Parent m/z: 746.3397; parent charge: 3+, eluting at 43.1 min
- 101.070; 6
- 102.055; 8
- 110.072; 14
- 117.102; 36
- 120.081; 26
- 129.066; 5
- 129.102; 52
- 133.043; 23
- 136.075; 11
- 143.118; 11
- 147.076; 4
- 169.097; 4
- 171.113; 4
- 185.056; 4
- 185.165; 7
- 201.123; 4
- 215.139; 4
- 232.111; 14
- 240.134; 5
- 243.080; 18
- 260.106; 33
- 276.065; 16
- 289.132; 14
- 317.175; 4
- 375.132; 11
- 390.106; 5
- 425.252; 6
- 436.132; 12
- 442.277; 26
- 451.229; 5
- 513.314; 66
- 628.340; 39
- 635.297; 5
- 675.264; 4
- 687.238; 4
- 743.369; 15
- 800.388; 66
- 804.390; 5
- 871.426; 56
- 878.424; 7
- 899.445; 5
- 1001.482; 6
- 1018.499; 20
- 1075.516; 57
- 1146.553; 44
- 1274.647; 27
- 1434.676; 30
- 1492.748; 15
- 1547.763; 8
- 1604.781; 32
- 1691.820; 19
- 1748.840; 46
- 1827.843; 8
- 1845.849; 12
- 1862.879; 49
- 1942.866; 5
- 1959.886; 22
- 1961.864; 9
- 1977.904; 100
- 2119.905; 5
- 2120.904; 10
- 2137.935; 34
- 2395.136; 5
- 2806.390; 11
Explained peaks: 101.070 (int(AG-CO)), 120.081 (imm. F), 129.066 (int(AG)), 133.043 (imm. C(cam)), 169.097 (int(AP)), 171.113 (y2-H2O), 232.111 (a2), 260.106 (b2), 276.065 (int(C[+57.0215]D)), 289.132 (int(C[+57.0215]K)), 375.132 (b3), 390.106 (int(C[+57.0215]DN)), 425.252 (y4-NH3), 442.277 (y4), 513.314 (y5), 628.340 (y6), 743.369 (y7), 800.388 (y8), 871.426 (y9), 1018.499 (y10), 1075.516 (y11), 1146.553 (y12), 1274.647 (y13), 1434.676 (y14), 1547.763 (y15), 1604.781 (y16), 1691.820 (y17), 1748.840 (y18), 1845.849 (y19-NH3), 1862.879 (y19), 1959.886 (y20-H2O), 1977.904 (y20), 2120.904 (y21-NH3), 2137.935 (y21)
Likeliest peptide: VC[+57.0215]DNGSGLC[+57.0215]KAGFAGDDAPRAV (very high)
PTMs: carbamidomethylation on C2 and carbamidomethylation on C9 | Theoretical neutral mass: 2236.0001 Da | Error: -1.3 ppm | Cleavages seen: 18 of 21 | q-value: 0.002 | Order not shown by the fragments: P19-V22

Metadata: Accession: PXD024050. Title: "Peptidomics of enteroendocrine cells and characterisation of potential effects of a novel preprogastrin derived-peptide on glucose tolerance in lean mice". Species: Mus musculus. Take into account that no protease digestion was applied to these peptides. Note that the instrument was Q Exactive.